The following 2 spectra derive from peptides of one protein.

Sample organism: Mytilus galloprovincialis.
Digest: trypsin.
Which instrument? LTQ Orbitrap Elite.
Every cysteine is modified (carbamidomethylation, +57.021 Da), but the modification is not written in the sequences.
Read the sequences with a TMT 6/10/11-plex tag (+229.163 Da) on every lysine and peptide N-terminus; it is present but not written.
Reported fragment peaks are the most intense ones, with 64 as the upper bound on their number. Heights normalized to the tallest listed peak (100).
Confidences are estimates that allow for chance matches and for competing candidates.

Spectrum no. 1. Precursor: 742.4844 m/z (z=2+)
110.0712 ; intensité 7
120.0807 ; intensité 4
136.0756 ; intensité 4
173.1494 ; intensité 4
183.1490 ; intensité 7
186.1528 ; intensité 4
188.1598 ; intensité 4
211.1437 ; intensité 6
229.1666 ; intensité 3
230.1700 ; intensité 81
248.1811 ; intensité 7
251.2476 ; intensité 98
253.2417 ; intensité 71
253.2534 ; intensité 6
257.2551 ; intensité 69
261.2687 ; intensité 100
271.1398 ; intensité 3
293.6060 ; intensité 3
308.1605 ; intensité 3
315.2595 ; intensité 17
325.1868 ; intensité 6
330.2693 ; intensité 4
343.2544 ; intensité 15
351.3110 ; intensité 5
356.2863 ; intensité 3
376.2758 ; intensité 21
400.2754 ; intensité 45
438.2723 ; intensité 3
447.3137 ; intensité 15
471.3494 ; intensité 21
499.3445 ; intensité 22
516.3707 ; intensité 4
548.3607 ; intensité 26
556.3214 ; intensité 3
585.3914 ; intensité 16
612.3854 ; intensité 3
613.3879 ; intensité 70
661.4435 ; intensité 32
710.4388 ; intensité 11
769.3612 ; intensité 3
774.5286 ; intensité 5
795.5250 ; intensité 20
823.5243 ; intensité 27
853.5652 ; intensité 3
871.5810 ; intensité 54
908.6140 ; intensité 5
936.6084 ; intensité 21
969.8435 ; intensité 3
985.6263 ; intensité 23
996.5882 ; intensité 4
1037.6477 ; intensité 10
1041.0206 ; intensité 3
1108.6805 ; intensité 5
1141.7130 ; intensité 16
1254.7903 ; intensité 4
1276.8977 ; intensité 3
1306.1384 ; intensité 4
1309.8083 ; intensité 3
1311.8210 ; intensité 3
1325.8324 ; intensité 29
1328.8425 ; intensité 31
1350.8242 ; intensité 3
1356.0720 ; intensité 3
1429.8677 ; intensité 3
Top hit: LGVNPILTAK - firm
Marked peaks: {"183.1490": "int. PI-CO", "211.1437": "int. PI", "230.1700": "whole tag", "271.1398": "int. GVN", "315.2595": "a1", "325.1868": "int. NPI", "343.2544": "b1", "376.2758": "y1", "400.2754": "b2", "438.2723": "int. NPIL", "447.3137": "y2", "471.3494": "a3", "499.3445": "b3", "548.3607": "y3", "585.3914": "a4", "613.3879": "b4", "661.4435": "y4", "710.4388": "b5", "774.5286": "y5", "795.5250": "a6", "823.5243": "b6", "853.5652": "y6-H2O", "871.5810": "y6", "908.6140": "a7", "936.6084": "b7", "985.6263": "y7", "1037.6477": "b8", "1141.7130": "y9"}

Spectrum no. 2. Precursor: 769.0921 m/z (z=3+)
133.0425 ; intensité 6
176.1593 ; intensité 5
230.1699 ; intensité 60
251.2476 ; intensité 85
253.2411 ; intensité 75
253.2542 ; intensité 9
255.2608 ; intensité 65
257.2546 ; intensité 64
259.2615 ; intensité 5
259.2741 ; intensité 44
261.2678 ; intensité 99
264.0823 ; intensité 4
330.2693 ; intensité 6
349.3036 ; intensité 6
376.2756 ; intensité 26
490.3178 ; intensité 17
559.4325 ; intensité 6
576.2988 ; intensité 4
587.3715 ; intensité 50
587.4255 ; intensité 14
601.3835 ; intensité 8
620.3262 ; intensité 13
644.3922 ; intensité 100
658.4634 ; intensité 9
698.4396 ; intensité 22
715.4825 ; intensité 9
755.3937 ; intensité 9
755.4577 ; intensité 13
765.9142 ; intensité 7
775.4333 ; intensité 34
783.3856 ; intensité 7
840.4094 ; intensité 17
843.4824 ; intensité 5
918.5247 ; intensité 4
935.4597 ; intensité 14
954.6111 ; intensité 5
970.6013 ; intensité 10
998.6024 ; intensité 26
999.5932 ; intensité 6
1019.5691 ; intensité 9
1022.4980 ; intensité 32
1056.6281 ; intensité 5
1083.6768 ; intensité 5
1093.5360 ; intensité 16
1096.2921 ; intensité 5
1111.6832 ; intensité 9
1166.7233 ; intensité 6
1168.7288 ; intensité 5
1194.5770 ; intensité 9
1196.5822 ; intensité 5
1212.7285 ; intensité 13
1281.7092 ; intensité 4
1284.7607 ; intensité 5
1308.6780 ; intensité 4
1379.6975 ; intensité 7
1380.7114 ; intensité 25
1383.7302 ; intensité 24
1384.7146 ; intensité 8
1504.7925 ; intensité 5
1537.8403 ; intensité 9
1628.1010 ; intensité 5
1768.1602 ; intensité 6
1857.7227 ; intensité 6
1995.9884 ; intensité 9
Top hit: KAGPGELTASCMGPNK - firm
Marked peaks: {"133.0425": "imm C(cam)", "230.1699": "whole tag", "376.2756": "y1", "490.3178": "y2", "559.4325": "a1", "587.3715": "y3", "587.4255": "b1", "644.3922": "y4", "658.4634": "b2", "715.4825": "b3", "765.9142": "b11++", "775.4333": "y5", "935.4597": "y6", "970.6013": "a6", "998.6024": "b6", "1022.4980": "y7", "1093.5360": "y8", "1111.6832": "b7", "1194.5770": "y9", "1212.7285": "b8"}

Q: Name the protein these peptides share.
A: Filamin (MGAL_10B000650, A0A8B6DL76).